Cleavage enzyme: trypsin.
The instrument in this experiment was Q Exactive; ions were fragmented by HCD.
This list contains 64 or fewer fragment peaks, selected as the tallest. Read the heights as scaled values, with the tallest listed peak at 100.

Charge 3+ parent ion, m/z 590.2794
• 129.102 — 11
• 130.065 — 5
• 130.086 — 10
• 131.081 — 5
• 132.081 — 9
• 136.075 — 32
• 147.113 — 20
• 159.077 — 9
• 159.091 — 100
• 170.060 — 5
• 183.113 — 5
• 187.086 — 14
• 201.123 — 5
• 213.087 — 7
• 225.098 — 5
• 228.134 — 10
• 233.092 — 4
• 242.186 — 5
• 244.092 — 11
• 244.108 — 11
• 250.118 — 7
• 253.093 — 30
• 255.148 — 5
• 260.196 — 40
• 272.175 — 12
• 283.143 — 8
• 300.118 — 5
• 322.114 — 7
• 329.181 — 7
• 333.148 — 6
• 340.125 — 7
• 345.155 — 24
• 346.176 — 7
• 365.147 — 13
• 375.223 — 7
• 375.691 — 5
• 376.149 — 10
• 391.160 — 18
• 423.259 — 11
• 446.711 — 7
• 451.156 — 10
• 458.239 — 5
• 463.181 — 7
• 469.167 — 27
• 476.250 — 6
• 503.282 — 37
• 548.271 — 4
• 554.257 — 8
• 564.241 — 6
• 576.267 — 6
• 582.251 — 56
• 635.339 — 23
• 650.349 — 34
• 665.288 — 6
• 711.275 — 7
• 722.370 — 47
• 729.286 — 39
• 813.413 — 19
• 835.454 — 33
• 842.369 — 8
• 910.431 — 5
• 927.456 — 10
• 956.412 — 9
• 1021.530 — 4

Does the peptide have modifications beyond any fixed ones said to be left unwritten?
Yes. Mods: oxidation on M6.

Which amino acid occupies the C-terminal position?
K, that is, lysine.

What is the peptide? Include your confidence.
DHSELM[Oxidation]LNYFGADIK (prob. 99%)

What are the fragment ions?
m/z 129.102: y1-H2O
m/z 130.086: y1-NH3
m/z 136.075: Imm-Y
m/z 147.113: y1
m/z 225.098: a2
m/z 228.134: int(LN)
m/z 242.186: y2-H2O
m/z 244.092: int(GAD)
m/z 253.093: b2
m/z 260.196: y2
m/z 322.114: b3-H2O
m/z 340.125: b3
m/z 365.147: b6^2+
m/z 375.223: y3
m/z 391.160: int(FGAD)
m/z 451.156: b4-H2O
m/z 469.167: b4
m/z 503.282: y5
m/z 554.257: a5
m/z 564.241: b5-H2O
m/z 582.251: b5
m/z 650.349: y6
m/z 665.288: b6-CH4SO
m/z 711.275: b6-H2O
m/z 729.286: b6
m/z 813.413: y7
m/z 842.369: b7
m/z 910.431: y8-NH3
m/z 927.456: y8
m/z 956.412: b8

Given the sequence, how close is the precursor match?
The error is +1.5 ppm, given a calculated m/z of 590.2785.

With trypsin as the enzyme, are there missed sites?
None present.

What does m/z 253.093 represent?
m/z 253.093: b2, the first 2 residues (DH), charge 1+.

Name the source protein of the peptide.
3-phosphoshikimate 1-carboxyvinyltransferase (aroA, A3DGD9, Acetivibrio thermocellus), residues 192 to 206.